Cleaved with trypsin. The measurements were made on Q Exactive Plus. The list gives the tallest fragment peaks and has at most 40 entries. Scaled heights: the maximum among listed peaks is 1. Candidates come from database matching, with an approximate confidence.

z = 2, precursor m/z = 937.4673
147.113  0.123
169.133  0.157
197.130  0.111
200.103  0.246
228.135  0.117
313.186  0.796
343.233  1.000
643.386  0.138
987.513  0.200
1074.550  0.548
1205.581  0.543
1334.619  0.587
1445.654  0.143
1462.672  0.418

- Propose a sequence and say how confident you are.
  QALVQEMSGSEASNVPVK [high]

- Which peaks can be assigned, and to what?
  - y3+, 343.233
- b3+, 313.186
- y13+, 1334.619
- y11+, 1074.550
- y12+, 1205.581
- y14+, 1462.672
- b2+, 200.103
- y10+, 987.513
- internal-VP-CO, 169.133
- y14-NH3+, 1445.654
- y6+, 643.386
- y1+, 147.113
- internal-VQ, 228.135
- internal-VP, 197.130